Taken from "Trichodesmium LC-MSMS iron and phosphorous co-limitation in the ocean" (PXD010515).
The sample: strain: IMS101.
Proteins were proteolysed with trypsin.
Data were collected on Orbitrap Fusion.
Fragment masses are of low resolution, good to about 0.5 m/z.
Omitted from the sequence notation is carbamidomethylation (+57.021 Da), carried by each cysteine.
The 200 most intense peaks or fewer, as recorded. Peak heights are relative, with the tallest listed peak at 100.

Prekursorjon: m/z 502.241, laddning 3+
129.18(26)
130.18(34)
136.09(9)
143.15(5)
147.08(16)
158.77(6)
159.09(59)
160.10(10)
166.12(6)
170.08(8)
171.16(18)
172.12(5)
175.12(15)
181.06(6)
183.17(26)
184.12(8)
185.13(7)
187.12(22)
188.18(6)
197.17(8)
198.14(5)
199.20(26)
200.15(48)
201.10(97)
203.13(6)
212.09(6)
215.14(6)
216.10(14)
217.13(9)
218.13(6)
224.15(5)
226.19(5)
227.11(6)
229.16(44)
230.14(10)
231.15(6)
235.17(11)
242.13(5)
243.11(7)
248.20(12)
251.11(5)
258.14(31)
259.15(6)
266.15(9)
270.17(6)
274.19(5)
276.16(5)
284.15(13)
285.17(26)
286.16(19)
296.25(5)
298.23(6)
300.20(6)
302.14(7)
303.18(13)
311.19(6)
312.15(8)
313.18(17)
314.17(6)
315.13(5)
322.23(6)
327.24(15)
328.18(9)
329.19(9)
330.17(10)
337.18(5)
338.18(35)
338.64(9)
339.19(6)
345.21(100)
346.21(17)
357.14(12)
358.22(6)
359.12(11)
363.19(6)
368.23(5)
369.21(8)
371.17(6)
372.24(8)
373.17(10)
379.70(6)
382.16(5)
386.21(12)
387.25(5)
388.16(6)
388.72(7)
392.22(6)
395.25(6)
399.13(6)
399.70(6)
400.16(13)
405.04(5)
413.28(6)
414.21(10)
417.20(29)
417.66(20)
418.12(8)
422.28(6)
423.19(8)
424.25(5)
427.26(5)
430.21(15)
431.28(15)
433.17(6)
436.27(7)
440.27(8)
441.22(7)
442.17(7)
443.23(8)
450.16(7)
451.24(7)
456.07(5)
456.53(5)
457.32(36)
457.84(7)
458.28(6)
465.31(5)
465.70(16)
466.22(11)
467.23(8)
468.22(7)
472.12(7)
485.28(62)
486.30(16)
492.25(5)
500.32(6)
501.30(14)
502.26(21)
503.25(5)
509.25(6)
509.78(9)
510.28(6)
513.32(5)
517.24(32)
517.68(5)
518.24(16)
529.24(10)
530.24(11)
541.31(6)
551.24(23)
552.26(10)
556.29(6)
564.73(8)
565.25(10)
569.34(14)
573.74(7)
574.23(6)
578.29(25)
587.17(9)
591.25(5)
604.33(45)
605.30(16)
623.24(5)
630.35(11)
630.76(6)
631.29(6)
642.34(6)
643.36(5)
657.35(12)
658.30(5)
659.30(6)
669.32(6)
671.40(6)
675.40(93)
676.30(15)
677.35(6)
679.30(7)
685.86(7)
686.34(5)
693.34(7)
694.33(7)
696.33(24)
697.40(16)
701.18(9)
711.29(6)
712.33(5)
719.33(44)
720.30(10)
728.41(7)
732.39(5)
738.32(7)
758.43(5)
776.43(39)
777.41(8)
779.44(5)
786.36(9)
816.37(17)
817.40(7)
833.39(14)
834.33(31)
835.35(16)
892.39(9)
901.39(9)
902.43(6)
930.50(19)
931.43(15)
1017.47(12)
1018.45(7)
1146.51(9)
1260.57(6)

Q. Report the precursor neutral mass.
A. 1503.701 Da, found by subtracting 1.00728 from the m/z and multiplying the difference by 3.

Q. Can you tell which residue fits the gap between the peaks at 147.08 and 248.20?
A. A gap of 101.12 fits threonine (T), residue mass 101.05.

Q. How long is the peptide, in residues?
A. Number of residues: 13.

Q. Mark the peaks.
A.
147.08,y1
159.09,immonium W
200.15,b2
248.20,y2
327.24,y3-H2O
345.21,y3
368.23,b3-H2O
369.21,b3-NH3
386.21,b3
417.66,y8^2
443.23,y4-NH3
457.32,a4
485.28,b4
486.30,b4 iso1
517.24,y5
604.33,y6
605.30,y6 iso1
671.40,b5
719.33,y7
720.30,y7 iso1
786.36,b6
834.33,y8
835.35,y8 iso1
901.39,b7

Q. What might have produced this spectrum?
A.
1. KAWVWDDSGDPTK	99%